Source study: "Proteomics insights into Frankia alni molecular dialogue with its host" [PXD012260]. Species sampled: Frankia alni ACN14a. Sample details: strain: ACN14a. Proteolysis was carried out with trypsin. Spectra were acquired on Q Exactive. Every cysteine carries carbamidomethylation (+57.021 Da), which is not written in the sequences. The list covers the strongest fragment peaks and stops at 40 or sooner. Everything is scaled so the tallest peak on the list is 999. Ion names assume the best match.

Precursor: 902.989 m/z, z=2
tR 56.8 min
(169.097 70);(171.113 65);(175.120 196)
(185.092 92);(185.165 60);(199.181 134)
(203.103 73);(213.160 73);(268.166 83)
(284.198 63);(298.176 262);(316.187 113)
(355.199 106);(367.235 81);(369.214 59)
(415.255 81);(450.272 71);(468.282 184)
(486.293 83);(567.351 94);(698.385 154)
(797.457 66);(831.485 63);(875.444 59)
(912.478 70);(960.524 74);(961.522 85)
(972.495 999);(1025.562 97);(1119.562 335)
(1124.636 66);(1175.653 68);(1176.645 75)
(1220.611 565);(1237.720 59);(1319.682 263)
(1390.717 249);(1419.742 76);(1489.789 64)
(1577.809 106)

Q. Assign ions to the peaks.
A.
y(1) +R: 175.120
y(9): 875.444
y(10) +P: 972.495
y(11) +F: 1119.562
y(12) +T: 1220.611
y(13) +V: 1319.682
y(14) +A: 1390.717
y(15) +V: 1489.789
b(2) +TT: 203.103
b(3) +I: 316.187
b(4) +V: 415.255
b(5) +A: 486.293
b(2)-H2O: 185.092
b(3)-H2O: 298.176
b(5)-H2O: 468.282
b(6)-H2O: 567.351
internal-VA: 171.113
internal-IV-CO: 185.165
internal-IV: 213.160
internal-IVA: 284.198

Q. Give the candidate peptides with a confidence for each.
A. TTIVAVTFPGGVIMAGDR
Match confidence: 99%

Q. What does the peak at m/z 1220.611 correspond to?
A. The ion y(12) gives the peak at m/z 1220.611; it corresponds to the last 12 residues (TFPGGVIMAGDR), charge 1+.

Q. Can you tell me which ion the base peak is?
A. m/z 972.495 is assigned as y(10), that is, the last 10 residues (PGGVIMAGDR), charge 1+.